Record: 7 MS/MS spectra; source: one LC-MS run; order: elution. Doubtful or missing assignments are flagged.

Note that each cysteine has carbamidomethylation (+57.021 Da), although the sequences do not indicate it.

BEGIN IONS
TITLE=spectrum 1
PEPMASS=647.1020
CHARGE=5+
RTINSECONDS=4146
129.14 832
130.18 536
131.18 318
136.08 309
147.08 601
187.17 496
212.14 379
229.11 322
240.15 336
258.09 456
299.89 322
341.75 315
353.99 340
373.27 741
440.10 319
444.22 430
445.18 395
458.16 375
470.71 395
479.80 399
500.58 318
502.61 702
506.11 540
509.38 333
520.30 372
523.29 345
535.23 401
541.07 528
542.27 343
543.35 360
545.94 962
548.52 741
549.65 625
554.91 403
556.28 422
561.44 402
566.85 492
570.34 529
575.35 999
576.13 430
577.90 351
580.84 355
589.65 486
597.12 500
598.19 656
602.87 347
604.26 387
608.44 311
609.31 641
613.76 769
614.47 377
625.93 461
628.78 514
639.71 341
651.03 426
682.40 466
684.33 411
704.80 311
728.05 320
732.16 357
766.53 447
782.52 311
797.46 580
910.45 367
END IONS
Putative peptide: NNS[Phospho]NRPHLAKGESYQSAEQEIDHTAPEK picked at isotope +1 [0.50]; NNSNRPHLAKGES[Phospho]YQSAEQEIDHTAPEK picked at isotope +1 [0.25]; NNSNRPHLAKGESY[Phospho]QSAEQEIDHTAPEK picked at isotope +1 [0.10]
Localization is not certain.
Fragment ions for the first candidate: 136.08 (imm Y), 147.08 (y1), 229.11 (b2), 373.27 (y3), 444.22 (y4), 682.40 (y6), 797.46 (y7), 910.45 (y8)

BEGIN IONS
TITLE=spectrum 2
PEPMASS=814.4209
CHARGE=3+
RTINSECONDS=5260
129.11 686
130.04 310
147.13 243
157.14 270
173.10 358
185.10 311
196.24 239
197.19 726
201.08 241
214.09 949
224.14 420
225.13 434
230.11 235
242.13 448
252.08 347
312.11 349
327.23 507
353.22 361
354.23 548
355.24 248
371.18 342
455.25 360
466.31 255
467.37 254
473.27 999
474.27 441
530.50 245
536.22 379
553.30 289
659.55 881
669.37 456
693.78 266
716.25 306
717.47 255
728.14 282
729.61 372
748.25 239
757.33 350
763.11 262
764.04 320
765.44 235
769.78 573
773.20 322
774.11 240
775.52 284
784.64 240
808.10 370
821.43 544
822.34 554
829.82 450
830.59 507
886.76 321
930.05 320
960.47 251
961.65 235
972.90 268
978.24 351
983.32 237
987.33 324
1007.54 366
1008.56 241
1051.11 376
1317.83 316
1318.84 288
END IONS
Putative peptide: QLELSINSAS[Phospho]PNVNHSPVPTKK picked at isotope +1 [0.95]
Chemical formula: C102H171N30O37P
Stretches of unproven order: Q1-L2, L4-N7, S8-S10, P11-V13, N14-S16, P17-V18, P19-K21
Fragment ions: 129.11 (y1-H2O), 147.13 (y1), 214.09 (a2), 242.13 (b2), 371.18 (b3), 466.31 (b4-H2O), 473.27 (y4), 553.30 (b5-H2O), 659.55 (y12^2+), 669.37 (y6), 693.78 (y13-H3PO4^2+), 729.61 (y14-H3PO4^2+), 808.10 (precursor-H2O^3+), 822.34 (y15^2+), 886.76 (b16^2+ or y17-H3PO4^2+), 1007.54 (y9), 1008.56 (y9 M+1), 1317.83 (y12), 1318.84 (y12 M+1)

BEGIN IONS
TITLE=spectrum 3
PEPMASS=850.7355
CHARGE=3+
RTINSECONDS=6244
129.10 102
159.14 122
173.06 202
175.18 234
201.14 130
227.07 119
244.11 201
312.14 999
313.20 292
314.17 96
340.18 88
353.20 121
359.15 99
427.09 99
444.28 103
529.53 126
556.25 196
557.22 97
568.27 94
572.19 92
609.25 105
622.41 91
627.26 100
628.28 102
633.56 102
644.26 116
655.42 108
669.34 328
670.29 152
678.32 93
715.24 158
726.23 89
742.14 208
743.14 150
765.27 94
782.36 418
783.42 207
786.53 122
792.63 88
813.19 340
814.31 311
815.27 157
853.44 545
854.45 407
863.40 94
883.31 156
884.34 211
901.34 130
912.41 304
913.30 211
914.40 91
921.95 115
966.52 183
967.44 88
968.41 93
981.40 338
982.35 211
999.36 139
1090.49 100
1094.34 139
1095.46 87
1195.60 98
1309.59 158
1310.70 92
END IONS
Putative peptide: SRS[Phospho]TDDAVSLQDNNLALLEDHR picked at isotope +1 [0.90]; SRST[Phospho]DDAVSLQDNNLALLEDHR picked at isotope +1 [0.05]
Localization is not certain.
Chemical formula: C100H166N33O43P
Stretches of unproven order: S1-R2, S3-D5, L10-Q11
Fragment ions for the first candidate: 175.18 (y1), 227.07 (b2-NH3), 244.11 (b2), 312.14 (y2), 427.09 (y3), 556.25 (y4), 557.22 (y4 M+1), 609.25 (b5-H2O), 627.26 (b5), 644.26 (b6-H3PO4), 655.42 (y11^2+), 669.34 (y5), 670.29 (y5 M+1), 678.32 (b12^2+), 715.24 (b7-H3PO4), 726.23 (b13-H2O^2+), 742.14 (b6), 782.36 (y6), 783.42 (y6 M+1), 792.63 (b14^2+ or b21^3+), 813.19 (b7), 853.44 (y7), 884.34 (b16^2+ or a8), 901.34 (b9-H3PO4), 912.41 (b8), 913.30 (b8 M+1), 966.52 (y8), 967.44 (y8 M+1), 981.40 (b9-H2O), 999.36 (b9), 1094.34 (b10-H2O), 1309.59 (y11), 1310.70 (y11 M+1)

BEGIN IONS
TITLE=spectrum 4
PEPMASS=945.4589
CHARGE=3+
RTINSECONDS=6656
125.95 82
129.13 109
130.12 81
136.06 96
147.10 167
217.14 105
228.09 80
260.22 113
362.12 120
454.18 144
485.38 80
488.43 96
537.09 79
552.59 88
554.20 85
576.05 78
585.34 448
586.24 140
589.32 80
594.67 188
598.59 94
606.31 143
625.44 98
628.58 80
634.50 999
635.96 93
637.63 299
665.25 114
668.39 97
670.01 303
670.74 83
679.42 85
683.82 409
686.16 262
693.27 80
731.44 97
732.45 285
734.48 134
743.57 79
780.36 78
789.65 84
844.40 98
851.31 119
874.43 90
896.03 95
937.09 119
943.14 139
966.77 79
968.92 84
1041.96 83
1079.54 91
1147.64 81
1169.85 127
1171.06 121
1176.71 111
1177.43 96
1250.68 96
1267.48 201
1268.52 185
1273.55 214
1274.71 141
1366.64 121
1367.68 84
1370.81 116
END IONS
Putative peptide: FNTYRRS[Phospho]FDVPPPPIDASSPFSQK picked at isotope +1 [0.75]; FNT[Phospho]YRRSFDVPPPPIDASSPFSQK picked at isotope +1 [0.20]
Localization is not certain.
Fragment ions for the first candidate: 136.06 (imm Y), 147.10 (y1), 362.12 (y3), 454.18 (b7-H3PO4^2+), 585.34 (b9-H3PO4^2+), 589.32 (y5-NH3), 606.31 (y5), 634.50 (b9^2+), 637.63 (y12^2+), 665.25 (b5-NH3), 683.82 (b10^2+ or b11-H3PO4^2+), 686.16 (y13^2+), 693.27 (y6), 734.48 (y14^2+), 743.57 (b19^3+), 851.31 (y8), 943.14 (b16-H3PO4^2+), 1079.54 (y10), 1176.71 (y11), 1267.48 (b9), 1273.55 (y12), 1274.71 (y12 M+1), 1366.64 (b10), 1367.68 (b10 M+1), 1370.81 (y13)

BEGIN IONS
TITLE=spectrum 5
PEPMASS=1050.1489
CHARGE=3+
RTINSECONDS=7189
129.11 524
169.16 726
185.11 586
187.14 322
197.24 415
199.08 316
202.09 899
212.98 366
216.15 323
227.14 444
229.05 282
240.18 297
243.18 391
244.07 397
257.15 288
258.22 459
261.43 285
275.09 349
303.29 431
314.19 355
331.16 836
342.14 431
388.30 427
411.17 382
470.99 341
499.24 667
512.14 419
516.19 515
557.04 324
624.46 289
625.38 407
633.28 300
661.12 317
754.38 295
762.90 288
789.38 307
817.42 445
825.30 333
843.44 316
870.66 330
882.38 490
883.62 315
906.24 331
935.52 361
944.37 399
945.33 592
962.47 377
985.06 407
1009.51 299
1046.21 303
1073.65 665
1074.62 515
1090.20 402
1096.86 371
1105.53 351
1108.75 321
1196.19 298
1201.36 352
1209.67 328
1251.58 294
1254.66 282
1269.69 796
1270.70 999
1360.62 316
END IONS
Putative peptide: SNEFGDSSES[Phospho]SVRESSIPVEGELEQLQK picked at isotope +1 [0.20]; SNEFGDSS[Phospho]ESSVRESSIPVEGELEQLQK picked at isotope +1 [0.20]; SNEFGDSSESS[Phospho]VRESSIPVEGELEQLQK picked at isotope +1 [0.15]; SNEFGDS[Phospho]SESSVRESSIPVEGELEQLQK picked at isotope +1 [0.10]
Localization is not certain.
Fragment ions for the first candidate: 129.11 (y1-H2O), 202.09 (b2), 257.15 (y2-H2O), 275.09 (y2), 331.16 (b3), 388.30 (y3), 516.19 (y4), 843.44 (y15^2+), 944.37 (y8), 1073.65 (y9), 1074.62 (y9 M+1), 1251.58 (y11-H2O), 1269.69 (y11)

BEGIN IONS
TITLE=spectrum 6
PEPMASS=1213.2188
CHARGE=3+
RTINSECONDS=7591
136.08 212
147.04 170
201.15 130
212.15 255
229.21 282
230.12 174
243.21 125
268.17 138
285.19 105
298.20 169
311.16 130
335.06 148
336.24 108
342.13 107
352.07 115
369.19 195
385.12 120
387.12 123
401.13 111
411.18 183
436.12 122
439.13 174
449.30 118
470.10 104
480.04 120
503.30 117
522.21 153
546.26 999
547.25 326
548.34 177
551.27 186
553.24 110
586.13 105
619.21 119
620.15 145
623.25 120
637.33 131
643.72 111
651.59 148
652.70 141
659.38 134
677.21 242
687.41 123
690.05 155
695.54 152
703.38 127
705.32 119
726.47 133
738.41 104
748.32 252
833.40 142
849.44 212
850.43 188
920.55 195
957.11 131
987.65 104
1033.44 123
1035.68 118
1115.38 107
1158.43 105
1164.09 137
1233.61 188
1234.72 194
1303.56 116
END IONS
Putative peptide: NNSAYSIPNVQNNSLTTFS[Phospho]PSSPTDATAMPNSTK picked at isotope +1 [0.35]; NNSAYSIPNVQNNSLTTFSPSS[Phospho]PTDATAMPNSTK picked at isotope +1 [0.20]; NNSAYSIPNVQNNS[Phospho]LTTFSPSSPTDATAMPNSTK picked at isotope +1 [0.05]; NNSAYSIPNVQNNSLTTFSPS[Phospho]SPTDATAMPNSTK picked at isotope +1 [0.05]
Localization is not certain.
Fragment ions for the first candidate: 136.08 (imm Y), 147.04 (y1), 201.15 (a2), 229.21 (b2), 335.06 (y3), 369.19 (b4-H2O), 387.12 (b4), 449.30 (y4), 546.26 (y5), 547.25 (y5 M+1), 619.21 (b6-H2O), 620.15 (b6-NH3), 637.33 (b6), 659.38 (y6-H2O), 677.21 (y6), 748.32 (y7), 849.44 (y8), 920.55 (y9), 1115.38 (b20^2+), 1233.61 (y12), 1303.56 (y13-NH3)

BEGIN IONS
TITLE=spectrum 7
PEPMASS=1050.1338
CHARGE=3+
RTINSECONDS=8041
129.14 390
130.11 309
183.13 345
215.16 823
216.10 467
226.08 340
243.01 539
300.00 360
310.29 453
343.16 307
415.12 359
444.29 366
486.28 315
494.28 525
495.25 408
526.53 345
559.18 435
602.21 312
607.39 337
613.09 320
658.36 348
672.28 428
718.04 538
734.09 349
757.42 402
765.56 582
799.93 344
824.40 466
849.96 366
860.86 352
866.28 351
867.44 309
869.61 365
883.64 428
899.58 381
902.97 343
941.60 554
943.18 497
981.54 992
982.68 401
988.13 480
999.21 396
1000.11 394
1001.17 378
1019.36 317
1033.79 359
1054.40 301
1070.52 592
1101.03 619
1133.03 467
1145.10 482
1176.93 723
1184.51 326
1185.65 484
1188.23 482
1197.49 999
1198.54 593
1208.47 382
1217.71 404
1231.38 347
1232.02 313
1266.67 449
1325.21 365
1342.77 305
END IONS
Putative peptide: LEGADDRLEADDS[Phospho]DDLENIDSGDLALYK picked at isotope +1 [0.99]
Chemical formula: C127H200N33O58P
Stretches of unproven order: L1-E2, G3-D5, D6-R7, L8-A10, D12-E17, N18-I19, S21-D23, A25-L26, Y27-K28
Fragment ions: 129.14 (y1-H2O), 215.16 (a2), 243.01 (b2), 310.29 (y2), 486.28 (b5), 494.28 (y4), 607.39 (y5), 757.42 (b7), 866.28 (y8), 981.54 (y9), 982.68 (y9 M+1), 1070.52 (b10), 1185.65 (b11), 1208.47 (y11)

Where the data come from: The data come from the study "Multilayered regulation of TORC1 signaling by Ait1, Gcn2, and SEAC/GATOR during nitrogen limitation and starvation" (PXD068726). Source organism: Saccharomyces cerevisiae. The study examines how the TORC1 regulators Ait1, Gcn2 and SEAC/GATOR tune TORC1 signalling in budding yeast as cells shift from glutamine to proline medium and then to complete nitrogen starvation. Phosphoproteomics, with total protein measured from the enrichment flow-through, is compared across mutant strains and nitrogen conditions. Digestion: trypsin. The mass spectrometer was Orbitrap Fusion Lumos. Fragments were measured at unit resolution, so match them within 0.5 m/z.